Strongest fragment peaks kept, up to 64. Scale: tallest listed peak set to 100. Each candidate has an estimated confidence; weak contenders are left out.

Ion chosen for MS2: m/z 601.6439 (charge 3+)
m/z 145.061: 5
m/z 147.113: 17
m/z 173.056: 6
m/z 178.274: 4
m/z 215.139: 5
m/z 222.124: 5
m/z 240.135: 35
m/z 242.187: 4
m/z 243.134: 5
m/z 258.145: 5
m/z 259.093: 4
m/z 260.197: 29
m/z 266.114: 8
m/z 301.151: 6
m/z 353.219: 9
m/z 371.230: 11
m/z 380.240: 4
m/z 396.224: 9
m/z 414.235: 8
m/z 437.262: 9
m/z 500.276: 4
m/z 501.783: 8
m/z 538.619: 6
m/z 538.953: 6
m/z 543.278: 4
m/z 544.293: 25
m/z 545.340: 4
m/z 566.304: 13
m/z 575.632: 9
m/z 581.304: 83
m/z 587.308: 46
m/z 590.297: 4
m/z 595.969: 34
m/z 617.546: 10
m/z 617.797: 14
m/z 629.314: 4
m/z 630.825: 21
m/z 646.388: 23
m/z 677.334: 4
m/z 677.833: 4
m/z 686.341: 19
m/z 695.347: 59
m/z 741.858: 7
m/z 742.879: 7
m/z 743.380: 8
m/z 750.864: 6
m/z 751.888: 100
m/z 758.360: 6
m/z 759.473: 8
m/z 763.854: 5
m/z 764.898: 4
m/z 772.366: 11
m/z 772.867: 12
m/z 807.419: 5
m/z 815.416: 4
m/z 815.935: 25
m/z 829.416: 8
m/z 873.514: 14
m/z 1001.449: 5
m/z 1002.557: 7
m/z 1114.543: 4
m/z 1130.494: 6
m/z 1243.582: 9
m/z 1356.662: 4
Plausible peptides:
1) (+43.01)-EKLEEEENLTRELK | 90%
Calculated mass: 1801.9058 Da | Cleavages seen: 12 of 13 | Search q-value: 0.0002
Ion assignments:
* 147.113 = y1
* 260.197 = y2
* 545.340 = y4
* 646.388 = y5
* 759.473 = y6
* 380.240 = y6²⁺
* 873.514 = y7
* 437.262 = y7²⁺
* 1002.557 = y8
* 501.783 = y8²⁺
* 566.304 = y9²⁺
* 630.825 = y10²⁺
* 695.347 = y11²⁺
* 751.888 = y12²⁺
* 815.935 = y13²⁺
* 544.293 = y13³⁺
* 173.056 = b1
* 301.151 = b2
* 414.235 = b3
* 543.278 = b4
* 772.366 = b12²⁺
* 242.187 = y2-H2O
* 371.230 = y3-H2O
* 686.341 = y11-H2O²⁺
* 742.879 = y12-H2O²⁺
* 743.380 = y12-NH3²⁺
* 807.419 = y13-NH3²⁺
* 396.224 = b3-H2O
* 763.854 = b12-NH3²⁺
* 145.061 = a1
* 595.969 = parent-NH3³⁺
* 215.139 = internal-LT
* 243.134 = internal-LE
* 259.093 = internal-EE
* 772.867 = b12²⁺+i

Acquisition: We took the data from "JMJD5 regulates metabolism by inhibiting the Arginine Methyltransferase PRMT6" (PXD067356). Species in the dataset: Homo sapiens and Mus musculus. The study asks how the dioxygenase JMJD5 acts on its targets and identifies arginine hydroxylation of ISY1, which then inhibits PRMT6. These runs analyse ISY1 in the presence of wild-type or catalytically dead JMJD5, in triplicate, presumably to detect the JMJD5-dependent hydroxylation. Experimental condition: genotype: JMJD5 wild type. Enzyme: trypsin. The fragmentation method was HCD, and the measurements were made on Orbitrap Fusion Lumos.